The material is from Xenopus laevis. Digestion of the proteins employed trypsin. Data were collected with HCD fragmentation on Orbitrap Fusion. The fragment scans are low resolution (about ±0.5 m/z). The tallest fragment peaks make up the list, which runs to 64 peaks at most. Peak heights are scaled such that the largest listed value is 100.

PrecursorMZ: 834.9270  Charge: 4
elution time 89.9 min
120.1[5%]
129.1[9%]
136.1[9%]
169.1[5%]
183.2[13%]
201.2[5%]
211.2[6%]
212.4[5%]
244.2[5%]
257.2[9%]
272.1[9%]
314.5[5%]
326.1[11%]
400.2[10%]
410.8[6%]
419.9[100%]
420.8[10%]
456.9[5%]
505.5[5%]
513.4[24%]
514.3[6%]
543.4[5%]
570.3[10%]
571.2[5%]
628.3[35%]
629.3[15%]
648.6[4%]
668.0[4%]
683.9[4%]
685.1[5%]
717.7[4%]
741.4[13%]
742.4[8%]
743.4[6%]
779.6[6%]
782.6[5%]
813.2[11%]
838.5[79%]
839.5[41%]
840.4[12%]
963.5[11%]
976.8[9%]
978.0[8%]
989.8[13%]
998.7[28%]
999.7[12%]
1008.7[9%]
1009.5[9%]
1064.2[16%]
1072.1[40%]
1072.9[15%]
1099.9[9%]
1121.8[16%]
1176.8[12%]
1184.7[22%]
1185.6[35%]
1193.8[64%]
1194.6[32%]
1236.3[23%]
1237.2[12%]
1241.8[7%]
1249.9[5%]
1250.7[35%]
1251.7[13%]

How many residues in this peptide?
Residue count: 29.

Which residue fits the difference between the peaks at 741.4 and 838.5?
The match is proline (P): gap 97.1, residue mass 97.1.

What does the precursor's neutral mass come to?
3335.679 Da. Working: subtract the proton mass 1.00728 from the m/z, then multiply by 4.

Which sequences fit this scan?
1) SDTEHNNNNIEEEVRTLFVSGLPIDIKPR	very strong

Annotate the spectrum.
120.1 (immonium F), 257.2 (y4^2), 272.1 (y2), 400.2 (y3), 419.9 (y7^2), 456.9 (b8^2), 570.3 (b10^2), 628.3 (y5), 629.3 (y5+i), 741.4 (y6), 742.4 (y6+i), 813.2 (b14^2), 838.5 (y7), 839.5 (y7+i), 998.7 (b17^2), 1008.7 (y9), 1072.1 (b18^2), 1099.9 (y19^2), 1121.8 (b19^2), 1184.7 (b21-H2O^2), 1193.8 (b21^2)

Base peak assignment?
m/z 419.9 corresponds to y7^2, i.e. the last 7 residues (PIDIKPR), charge 2+.

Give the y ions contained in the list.
y2, y3, y4, y5, y6, y7, y9 and y19.

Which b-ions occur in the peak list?
b8, b10, b14, b17, b18, b19 and b21.

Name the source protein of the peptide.
RNA-binding protein with multiple splicing 2 (rbpms2, Q9YGP5), residues 6 to 34; number of other genes with the same peptide: 1.